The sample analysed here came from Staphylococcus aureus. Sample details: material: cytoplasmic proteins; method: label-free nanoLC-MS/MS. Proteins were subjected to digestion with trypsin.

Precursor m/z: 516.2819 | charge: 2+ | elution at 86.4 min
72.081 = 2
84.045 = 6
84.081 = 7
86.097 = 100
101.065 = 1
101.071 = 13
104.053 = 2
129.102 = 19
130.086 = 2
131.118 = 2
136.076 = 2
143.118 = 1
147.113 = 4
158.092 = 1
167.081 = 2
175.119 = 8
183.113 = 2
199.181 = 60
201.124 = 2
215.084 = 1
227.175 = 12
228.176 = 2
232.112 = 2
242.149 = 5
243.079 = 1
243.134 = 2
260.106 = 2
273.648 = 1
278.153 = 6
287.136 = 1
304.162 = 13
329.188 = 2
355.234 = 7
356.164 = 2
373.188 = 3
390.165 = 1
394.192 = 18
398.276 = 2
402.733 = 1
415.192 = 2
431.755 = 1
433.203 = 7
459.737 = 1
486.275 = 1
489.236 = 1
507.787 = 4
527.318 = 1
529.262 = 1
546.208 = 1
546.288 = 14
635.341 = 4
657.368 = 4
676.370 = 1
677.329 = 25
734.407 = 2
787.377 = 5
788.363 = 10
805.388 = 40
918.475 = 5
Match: IIQMLEER
Reliability: high
Molecular formula: C44H78N12O14S
Explained intensity: 82%
Bond coverage: 7 of 7
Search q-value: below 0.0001
From protein: Global transcriptional regulator CodY (codY, P63843)
Taxon: Staphylococcus aureus
Neutral mass: 1030.549 Da
Residues whose order the peaks leave open: none
Ions assigned: {"imm(L/I)": 86.097, "a2": 199.181, "y6": 805.388, "y5": 677.329, "y6-H2O 2+": 394.192, "y4": 546.288, "y2": 304.162, "imm(Q)": 101.071, "b2": 227.175, "y6-NH3": 788.363, "y1": 175.119, "y3": 433.203, "b3": 355.234, "imm(E-H2O)": 84.045, "y6-H2O": 787.377, "int IQ": 242.149, "y7": 918.475, "int IQM": 373.188, "imm(M)": 104.053, "int QM-CO": 232.112, "int LE": 243.134, "y3-H2O": 415.192, "b2 isotope": 228.176, "int QM": 260.106, "y4-NH3": 529.262, "y4 2+": 273.648, "y2-NH3": 287.136, "y7 2+": 459.737, "b4": 486.275, "y1-NH3": 158.092}